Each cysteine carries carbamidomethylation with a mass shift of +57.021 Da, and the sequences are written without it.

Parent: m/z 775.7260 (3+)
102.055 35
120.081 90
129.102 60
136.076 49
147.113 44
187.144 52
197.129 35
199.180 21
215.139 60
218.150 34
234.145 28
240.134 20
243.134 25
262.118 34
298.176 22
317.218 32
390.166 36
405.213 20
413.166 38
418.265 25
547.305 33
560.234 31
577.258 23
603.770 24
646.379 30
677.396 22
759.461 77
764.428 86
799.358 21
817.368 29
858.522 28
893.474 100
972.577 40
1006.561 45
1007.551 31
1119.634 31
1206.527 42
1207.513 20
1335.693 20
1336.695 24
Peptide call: EKFPEADPYEIIESFNVVAK
Estimated probability: 0.99
Mods: none
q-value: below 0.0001
Protein's organism: Homo sapiens
Measured neutral mass: 2324.156 Da
Residues whose order the peaks leave open: E1-F3, P4-D7, P8-E10, F15-V17
What each peak is:
147.113: y_1
218.150: y_2
317.218: y_3
677.396: y_6
764.428: y_7
893.474: y_8
1006.561: y_9
1119.634: y_10
405.213: b_3
817.368: b_7
1206.527: b_10
603.770: b_10++
129.102: y_1-H2O
240.134: b_2-H2O
799.358: b_7-H2O
102.055: a_1
215.139: int EI-CO
243.134: int EI
262.118: int FN
390.166: int PYE
413.166: int PEAD
120.081: F immonium
136.076: Y immonium

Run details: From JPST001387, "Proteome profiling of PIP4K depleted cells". Sample source (organism): Homo sapiens. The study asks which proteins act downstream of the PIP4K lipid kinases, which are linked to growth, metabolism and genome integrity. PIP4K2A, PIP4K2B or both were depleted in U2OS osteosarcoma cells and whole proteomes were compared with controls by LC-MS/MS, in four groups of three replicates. Sample conditions: strain: U2OS; material: cells. The digestion used trypsin. Source instrument: Q Exactive.